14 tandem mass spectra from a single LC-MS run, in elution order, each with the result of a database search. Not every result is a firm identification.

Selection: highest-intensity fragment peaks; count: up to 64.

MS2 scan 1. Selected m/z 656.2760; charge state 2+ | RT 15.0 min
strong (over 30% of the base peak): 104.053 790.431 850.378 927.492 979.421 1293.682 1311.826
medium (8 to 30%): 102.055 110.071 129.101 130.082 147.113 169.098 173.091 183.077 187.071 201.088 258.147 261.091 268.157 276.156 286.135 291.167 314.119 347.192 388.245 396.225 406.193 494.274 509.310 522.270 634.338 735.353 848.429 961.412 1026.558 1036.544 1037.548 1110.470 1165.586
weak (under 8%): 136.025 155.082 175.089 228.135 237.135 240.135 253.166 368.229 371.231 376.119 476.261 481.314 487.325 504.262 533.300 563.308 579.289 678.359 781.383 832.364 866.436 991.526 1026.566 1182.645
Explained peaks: y1 (147.113); y3 (291.167); y4 (406.193); y7 (735.353); y8 (850.378); y9 (979.421); y10 (1110.470); b2 (201.088); y1-H2O (129.101); y8-H2O (832.364); y9-H2O (961.412); b2-H2O (183.077); b3-H2O (314.119); a1 (102.055); a2 (173.091); int(MED) (376.119); Imm-M (104.053)
Peptide call: EAMEDSEIDGSK as its M+1 isotope
Certainty: very strong, 99%
Calculated mass: 1309.5344 Da
Precursor neutral mass: 1310.537 Da (M+1 peak)
Stretches of unproven order: E1-A2, S6-I8, G10-S11

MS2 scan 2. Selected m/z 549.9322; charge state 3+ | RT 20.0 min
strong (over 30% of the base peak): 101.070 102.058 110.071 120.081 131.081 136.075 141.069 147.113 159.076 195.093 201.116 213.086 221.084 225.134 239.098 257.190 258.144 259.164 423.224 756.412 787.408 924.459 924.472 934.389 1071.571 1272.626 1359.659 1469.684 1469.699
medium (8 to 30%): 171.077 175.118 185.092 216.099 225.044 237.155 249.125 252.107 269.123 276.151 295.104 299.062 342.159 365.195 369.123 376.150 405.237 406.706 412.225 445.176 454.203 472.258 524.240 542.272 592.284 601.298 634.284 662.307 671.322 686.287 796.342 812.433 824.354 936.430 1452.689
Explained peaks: y1 (147.113); y2 (276.151); y3 (423.224); y6 (787.408); y7 (924.472); b2 (159.076); y2-H2O (258.144); y9-NH3^2+ (592.284); y12-NH3 (1469.684); b3-H2O (269.123); a2 (131.081); int(NHI) (365.195); Imm-Q (101.070); Imm-H (110.071); Imm-F (120.081)
Peptide call: GTQSAEFHNHIFEK as its M+3 isotope
Certainty: strong, 90%
Calculated mass: 1643.7692 Da
Precursor neutral mass: 1646.775 Da (M+3 peak)
Stretches of unproven order: G1-T2, Q3-F7, N9-I11

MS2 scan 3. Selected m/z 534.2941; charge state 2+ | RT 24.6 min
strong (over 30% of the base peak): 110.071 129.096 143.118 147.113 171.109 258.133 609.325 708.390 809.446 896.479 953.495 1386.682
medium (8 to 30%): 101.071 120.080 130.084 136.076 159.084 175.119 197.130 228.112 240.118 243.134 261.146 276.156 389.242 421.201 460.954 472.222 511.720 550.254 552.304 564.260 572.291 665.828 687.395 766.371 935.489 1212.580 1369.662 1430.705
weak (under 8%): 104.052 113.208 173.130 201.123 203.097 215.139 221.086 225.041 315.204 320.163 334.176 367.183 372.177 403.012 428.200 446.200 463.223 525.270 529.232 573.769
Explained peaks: y1 (147.113); y2 (276.156); y3 (389.242); y4 (552.304); y5 (609.325); y6 (708.390); y7 (809.446); y8 (896.479); y9 (953.495); y1-NH3 (130.084); y9-H2O (935.489); a2 (143.118); int(TV-CO) (173.130); int(TV) (201.123); int(IE-CO) (215.139); int(IE) (243.134); int(VGY) (320.163); int(GYI) (334.176); int(GYIE) (463.223); Imm-Y (136.076)
Peptide call: IGSTVGYIEK as its M+1 isotope
Certainty: very strong, 99%
Calculated mass: 1065.5706 Da
Precursor neutral mass: 1066.574 Da (M+1 peak)
Stretches of unproven order: none

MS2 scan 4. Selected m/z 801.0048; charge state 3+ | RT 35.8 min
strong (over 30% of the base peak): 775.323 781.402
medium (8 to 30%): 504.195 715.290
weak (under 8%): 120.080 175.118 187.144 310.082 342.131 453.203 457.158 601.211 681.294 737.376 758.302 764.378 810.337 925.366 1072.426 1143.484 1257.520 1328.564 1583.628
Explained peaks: y1 (175.118); y5 (681.294); y6 (810.337); y7 (925.366); y8 (1072.426); y9 (1143.484); b11 (1257.520); b12 (1328.564); Imm-F (120.080)
Peptide call: EDREALSPEDDAFDENDYNR as its M+1 isotope
Certainty: strong, 90%
Calculated mass: 2398.9786 Da
Precursor neutral mass: 2399.993 Da (M+1 peak)
Stretches of unproven order: E1-D11, N16-N19

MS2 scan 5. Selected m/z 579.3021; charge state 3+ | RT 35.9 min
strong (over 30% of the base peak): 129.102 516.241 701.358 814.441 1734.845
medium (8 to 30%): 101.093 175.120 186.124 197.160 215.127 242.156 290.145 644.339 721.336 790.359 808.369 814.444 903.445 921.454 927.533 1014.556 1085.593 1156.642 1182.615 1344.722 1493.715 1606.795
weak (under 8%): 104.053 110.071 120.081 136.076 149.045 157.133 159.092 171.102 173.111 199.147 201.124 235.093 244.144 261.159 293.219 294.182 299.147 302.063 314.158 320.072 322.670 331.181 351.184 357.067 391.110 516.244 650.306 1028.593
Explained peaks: y1 (175.120); y2 (290.145); y4 (516.241); y5 (644.339); y5^2+ (322.670); y6 (701.358); y6^2+ (351.184); y7 (814.441); y8 (927.533); y9 (1014.556); y10 (1085.593); y11 (1156.642); y13 (1344.722); y14 (1493.715); y15 (1606.795); b6 (650.306); b7 (721.336); b8 (808.369); b9 (921.454); y5-NH3^2+ (314.158); b8-H2O (790.359); b9-H2O (903.445); int(GK) (186.124); int(SI) (201.124)
Peptide call: KLC(mmts)STAASILGKPEDR as its M+1 isotope
Certainty: very strong, 99%
Calculated mass: 1733.8804 Da
Protein match: D-dopachrome decarboxylase (ddt-a, A0AAD8CYW4)
Precursor neutral mass: 1734.884 Da (M+1 peak)
Stretches of unproven order: S4-T5, P13-E14

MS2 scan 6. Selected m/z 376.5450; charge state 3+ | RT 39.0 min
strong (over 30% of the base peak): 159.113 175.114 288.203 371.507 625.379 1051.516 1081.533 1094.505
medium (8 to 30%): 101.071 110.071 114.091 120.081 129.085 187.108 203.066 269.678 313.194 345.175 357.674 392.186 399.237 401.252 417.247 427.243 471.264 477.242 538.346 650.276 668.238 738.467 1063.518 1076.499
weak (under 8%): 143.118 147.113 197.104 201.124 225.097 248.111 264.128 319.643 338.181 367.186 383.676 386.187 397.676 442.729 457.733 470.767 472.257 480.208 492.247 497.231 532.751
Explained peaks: y2 (288.203); y4 (538.346); y4^2+ (269.678); y5 (625.379); y5^2+ (313.194); y6 (738.467); y7^2+ (427.243); y8^2+ (470.767); b2 (187.108); a2 (159.113); int(ISH) (338.181); Imm-H (110.071)
Peptide call: SVSDISHLIR as its M+1 isotope
Certainty: very strong, 99%
Calculated mass: 1125.6142 Da
Protein match: Histone-binding protein N1/N2-like isoform X3 (nasp.S, A0AAD8G5Z1)
Precursor neutral mass: 1126.613 Da (M+1 peak)
Stretches of unproven order: S1-V2, H7-L8, I9-R10

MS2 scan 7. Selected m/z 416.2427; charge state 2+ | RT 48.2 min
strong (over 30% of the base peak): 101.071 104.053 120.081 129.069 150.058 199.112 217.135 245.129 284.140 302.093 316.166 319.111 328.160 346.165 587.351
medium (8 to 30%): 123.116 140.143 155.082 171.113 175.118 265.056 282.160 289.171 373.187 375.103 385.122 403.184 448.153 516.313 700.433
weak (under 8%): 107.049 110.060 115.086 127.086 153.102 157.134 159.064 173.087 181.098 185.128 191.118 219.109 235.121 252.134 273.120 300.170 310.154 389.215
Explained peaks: y1 (175.118); y4 (516.313); y5 (587.351); y6 (700.433); b2 (245.129); b3 (316.166); y2-NH3 (273.120); a2 (217.135); Imm-M (104.053)
Peptide call: MLALIN(deam)R
Certainty: moderate, 80%
Lower-ranked matches: MLALLDR, very weak, 15%
Different peptides fit this precursor.
Precursor neutral mass: 830.471 Da

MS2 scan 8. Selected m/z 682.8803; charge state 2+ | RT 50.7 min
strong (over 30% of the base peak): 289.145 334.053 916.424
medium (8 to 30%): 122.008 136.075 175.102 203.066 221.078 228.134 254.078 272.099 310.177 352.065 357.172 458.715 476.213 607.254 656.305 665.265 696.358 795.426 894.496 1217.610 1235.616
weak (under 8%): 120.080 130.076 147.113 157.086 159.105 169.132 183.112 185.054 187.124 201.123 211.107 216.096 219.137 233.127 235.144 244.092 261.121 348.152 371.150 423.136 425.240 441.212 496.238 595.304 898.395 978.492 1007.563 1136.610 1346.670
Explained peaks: y1 (147.113); y2 (310.177); y4 (496.238); y5 (595.304); y6 (696.358); y7 (795.426); y8 (894.496); y9 (1007.563); y10 (1136.610); b2 (228.134); b3 (357.172); b2-NH3 (211.107); Imm-Y (136.075)
Peptide call: INELVVTVGEYK as its M+1 isotope
Certainty: very strong, 99%
Calculated mass: 1362.7395 Da
Precursor neutral mass: 1363.746 Da (M+1 peak)
Stretches of unproven order: I1-N2, G9-E10

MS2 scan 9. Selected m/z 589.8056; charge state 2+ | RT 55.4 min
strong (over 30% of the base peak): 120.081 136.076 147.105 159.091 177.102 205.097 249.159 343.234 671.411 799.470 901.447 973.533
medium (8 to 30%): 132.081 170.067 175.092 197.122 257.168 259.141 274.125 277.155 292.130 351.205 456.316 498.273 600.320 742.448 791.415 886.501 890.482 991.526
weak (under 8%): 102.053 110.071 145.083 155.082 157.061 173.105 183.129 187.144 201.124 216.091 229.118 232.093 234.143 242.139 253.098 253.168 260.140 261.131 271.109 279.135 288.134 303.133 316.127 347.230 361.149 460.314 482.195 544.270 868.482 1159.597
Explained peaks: y2 (234.143); y3 (347.230); y4 (460.314); y7 (791.415); y8 (890.482); y9 (991.526); b2 (288.134); a2 (260.140); Imm-W (159.091)
Peptide call: WTVDTDLLSK as its M+1 isotope
Certainty: moderate, 75%
Lower-ranked matches: something else, very weak, 25%
Precursor neutral mass: 1177.597 Da (M+1 peak)

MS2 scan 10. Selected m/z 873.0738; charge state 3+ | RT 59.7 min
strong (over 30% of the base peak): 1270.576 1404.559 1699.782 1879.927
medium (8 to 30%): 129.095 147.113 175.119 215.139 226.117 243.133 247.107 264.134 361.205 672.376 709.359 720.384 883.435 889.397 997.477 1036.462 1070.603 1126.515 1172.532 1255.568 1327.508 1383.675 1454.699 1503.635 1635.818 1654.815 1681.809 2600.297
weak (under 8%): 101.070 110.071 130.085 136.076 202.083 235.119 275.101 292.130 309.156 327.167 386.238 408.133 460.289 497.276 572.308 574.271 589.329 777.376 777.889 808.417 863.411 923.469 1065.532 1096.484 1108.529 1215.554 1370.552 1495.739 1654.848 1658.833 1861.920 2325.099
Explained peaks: y1 (175.119); y4 (574.271); y6 (889.397); y7 (1036.462); y9 (1270.576); y10 (1383.675); y11 (1454.699); y12^2+ (777.376); y13 (1654.815); y15 (1879.927); y19 (2325.099); b2 (292.130); y14-NH3^2+ (883.435); y15-H2O (1861.920); b2-NH3 (275.101); a1 (101.070); a2 (264.134); int(PQT-H2O) (309.156); int(PQT) (327.167); int(PQTVA) (497.276); Imm-H (110.071); Imm-Y (136.076)
Peptide call: QYSNEDPQTVALPHFWEHFDR as its M+1 isotope
Certainty: strong, 95%
Calculated mass: 2615.1829 Da
Precursor neutral mass: 2616.200 Da (M+1 peak)
Stretches of unproven order: Q1-Y2, S3-D6, P7-Q8, P13-H14, W16-E17, H18-D20

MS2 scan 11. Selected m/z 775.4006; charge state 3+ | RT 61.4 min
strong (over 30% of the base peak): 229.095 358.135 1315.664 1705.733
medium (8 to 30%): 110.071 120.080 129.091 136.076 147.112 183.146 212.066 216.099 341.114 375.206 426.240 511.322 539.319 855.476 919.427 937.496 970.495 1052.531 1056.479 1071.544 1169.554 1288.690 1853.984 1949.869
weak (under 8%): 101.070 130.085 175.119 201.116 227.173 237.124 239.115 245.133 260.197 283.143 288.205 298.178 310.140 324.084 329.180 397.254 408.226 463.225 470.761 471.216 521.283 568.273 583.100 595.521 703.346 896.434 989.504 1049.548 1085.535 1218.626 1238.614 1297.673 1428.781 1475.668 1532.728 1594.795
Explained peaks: y1 (147.112); y2 (260.197); y3 (397.254); y8 (855.476); y9 (970.495); y10 (1071.544); y11 (1218.626); y12 (1315.664); y17 (1853.984); b2 (229.095); b3 (358.135); b4 (471.216); b5 (568.273); b8 (896.434); y1-NH3 (130.085); y12-H2O (1297.673); b2-NH3 (212.066); b3-NH3 (341.114); int(SQ) (216.099); int(PLS) (298.178); int(LSQ) (329.180); int(PLSQL) (539.319); Imm-Q (101.070); Imm-H (110.071); Imm-F (120.080)
Peptide call: NNEIPLSQLPFTDSSGNIHIK
Certainty: very strong, 99%
Calculated mass: 2323.1808 Da
Precursor neutral mass: 2323.180 Da
Stretches of unproven order: L6-Q8, S14-I18

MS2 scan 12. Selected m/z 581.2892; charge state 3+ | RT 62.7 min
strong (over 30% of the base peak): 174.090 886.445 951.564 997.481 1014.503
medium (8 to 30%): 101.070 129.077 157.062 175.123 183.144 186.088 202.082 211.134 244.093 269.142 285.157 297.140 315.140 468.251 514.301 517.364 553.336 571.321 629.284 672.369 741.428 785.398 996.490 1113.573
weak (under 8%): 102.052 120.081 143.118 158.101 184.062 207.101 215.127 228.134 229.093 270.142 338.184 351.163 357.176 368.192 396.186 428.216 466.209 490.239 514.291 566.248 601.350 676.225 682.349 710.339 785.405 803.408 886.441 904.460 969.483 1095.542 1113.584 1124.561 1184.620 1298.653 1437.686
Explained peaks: nothing assigned
Peptide call: no reliable match
Precursor neutral mass: 1740.846 Da

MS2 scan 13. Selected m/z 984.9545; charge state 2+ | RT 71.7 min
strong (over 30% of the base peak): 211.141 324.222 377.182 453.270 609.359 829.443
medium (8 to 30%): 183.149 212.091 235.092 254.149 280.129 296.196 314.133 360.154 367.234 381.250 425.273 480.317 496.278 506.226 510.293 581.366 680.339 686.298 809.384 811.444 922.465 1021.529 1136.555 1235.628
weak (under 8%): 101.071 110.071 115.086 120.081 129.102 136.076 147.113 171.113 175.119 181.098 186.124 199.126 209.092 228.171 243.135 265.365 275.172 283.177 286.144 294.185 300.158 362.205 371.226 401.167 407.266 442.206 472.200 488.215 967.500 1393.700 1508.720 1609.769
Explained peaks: y1 (147.113); y2 (275.172); y3 (362.205); y6 (680.339); y7 (809.384); y8 (922.465); y9 (1021.529); y10 (1136.555); y11 (1235.628); y13 (1393.700); y14 (1508.720); y15 (1609.769); y1-H2O (129.102); a2 (235.092); Imm-Q (101.071); Imm-F (120.081)
Peptide call: C(mmts)LPTDSAVDVLEGNFSQK
Certainty: very strong, 99%
Calculated mass: 1967.8969 Da
Precursor neutral mass: 1967.894 Da
Stretches of unproven order: C1-P3, S6-A7, G13-F15

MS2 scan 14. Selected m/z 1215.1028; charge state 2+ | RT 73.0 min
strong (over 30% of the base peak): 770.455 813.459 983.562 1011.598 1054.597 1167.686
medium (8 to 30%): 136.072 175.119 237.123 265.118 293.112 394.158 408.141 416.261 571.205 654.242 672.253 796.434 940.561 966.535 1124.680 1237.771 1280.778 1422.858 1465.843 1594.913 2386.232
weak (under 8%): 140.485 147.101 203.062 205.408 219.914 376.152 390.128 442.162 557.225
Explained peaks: y1 (175.119); y4 (416.261); y7 (813.459); y9 (983.562); y10 (1054.597); y11 (1167.686); y12 (1280.778); y14 (1465.843); y15 (1594.913); b2 (265.118); b3 (394.158); b4 (557.225); b5 (672.253); y7-NH3 (796.434); y9-NH3 (966.535); b3-H2O (376.152); b5-H2O (654.242); a2 (237.123); int(YE) (293.112); int(EYD-H2O) (390.128); int(EYD) (408.141); int(YDY) (442.162); int(YEYD) (571.205)
Peptide call: TYEYDYEGQLLAGLPEK(carb)GLAR
Certainty: strong, 85%
Lower-ranked matches: something else, very weak, 15%
Calculated mass: 2428.1911 Da
Precursor neutral mass: 2428.191 Da
Stretches of unproven order: T1-Y2, G8-Q9, G13-L14, P15-K17, G18-A20

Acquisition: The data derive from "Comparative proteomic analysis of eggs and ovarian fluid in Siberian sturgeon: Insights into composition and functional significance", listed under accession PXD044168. The sample was prepared from Acipenser baerii. Protein cleavage by trypsin. The experiment used Orbitrap Exploris 480 as its mass spectrometer.